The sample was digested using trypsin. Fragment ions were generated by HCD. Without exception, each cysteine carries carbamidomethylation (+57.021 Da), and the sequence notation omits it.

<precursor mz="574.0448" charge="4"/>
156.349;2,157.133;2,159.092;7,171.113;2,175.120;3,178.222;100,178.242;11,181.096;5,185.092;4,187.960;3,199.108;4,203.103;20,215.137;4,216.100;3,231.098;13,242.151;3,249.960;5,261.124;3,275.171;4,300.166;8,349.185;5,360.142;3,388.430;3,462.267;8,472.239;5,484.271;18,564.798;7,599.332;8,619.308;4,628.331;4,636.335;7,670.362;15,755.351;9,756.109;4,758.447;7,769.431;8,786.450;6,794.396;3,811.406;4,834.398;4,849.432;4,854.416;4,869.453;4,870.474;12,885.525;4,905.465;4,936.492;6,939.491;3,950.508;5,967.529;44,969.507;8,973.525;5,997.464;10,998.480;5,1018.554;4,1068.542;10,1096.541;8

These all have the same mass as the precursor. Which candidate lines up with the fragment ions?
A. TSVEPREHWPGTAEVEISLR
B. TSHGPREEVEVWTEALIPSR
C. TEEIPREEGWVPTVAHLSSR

C

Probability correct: 0.99
Fragment assignments:
| m/z | ion |
|---|---|
| 175.120 | y1 |
| 349.185 | y3 |
| 462.267 | y4 |
| 599.332 | y5 |
| 300.166 | y5++ |
| 670.362 | y6 |
| 769.431 | y7 |
| 870.474 | y8 |
| 967.529 | y9 |
| 484.271 | y9++ |
| 1096.541 | y19++ |
| 231.098 | b2 |
| 360.142 | b3 |
| 950.508 | y9-NH3 |
| 203.103 | a2 |
| 755.351 | internal PREEGW |
| 159.092 | immonium W |